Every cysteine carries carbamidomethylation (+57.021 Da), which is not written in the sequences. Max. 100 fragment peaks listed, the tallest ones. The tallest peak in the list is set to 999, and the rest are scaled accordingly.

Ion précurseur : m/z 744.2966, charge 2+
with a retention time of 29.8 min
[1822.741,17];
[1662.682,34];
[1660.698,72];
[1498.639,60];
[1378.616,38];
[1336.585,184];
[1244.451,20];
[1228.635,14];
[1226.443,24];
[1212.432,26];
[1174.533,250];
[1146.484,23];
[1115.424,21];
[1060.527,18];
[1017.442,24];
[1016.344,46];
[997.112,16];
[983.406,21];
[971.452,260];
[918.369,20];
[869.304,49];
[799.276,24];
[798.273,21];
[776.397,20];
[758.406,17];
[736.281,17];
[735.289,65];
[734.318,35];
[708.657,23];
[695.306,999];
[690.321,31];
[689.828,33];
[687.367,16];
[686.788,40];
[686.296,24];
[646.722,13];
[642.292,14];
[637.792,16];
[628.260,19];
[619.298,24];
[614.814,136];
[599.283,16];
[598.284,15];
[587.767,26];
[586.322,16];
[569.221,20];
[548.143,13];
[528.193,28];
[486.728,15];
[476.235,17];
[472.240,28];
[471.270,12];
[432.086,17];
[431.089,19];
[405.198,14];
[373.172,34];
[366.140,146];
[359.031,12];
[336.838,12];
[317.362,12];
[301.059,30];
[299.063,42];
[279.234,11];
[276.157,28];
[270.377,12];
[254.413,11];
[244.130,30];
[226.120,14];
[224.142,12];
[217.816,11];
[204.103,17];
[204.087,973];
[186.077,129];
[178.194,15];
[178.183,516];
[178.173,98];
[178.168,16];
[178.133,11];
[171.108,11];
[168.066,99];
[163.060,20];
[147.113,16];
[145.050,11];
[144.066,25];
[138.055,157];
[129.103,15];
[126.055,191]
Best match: KDEVEVS[+79.9663]DDDEK
Reliability: weak
Measured neutral mass: 1486.579 Da
Peak annotations:
| m/z | ion |
|---|---|
| 695.31 | p-H3PO4++ |
| 735.29 | p-H2O++ |
| 1016.34 | y8+ |
| 373.17 | b3+ |
| 244.13 | b2+ |
| 276.16 | y2+ |
| 472.24 | b4+ |
| 1212.43 | b10+ |
| 1226.44 | y10-H2O+ |
| 1017.44 | y9-H3PO4+ |
| 1146.48 | y10-H3PO4+ |
| 1115.42 | y9+ |
| 1244.45 | y10+ |
| 918.37 | y8-H3PO4+ |
| 147.11 | y1+ |
| 129.10 | y1-H2O+ |
| 226.12 | b2-H2O+ |

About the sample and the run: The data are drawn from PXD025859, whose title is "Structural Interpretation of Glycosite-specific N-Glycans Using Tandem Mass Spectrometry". The sample: organism: Mus musculus; material: brain; treatment: fucosidase. Digest: trypsin. Instrument: Orbitrap Fusion Lumos (fragmentation by HCD).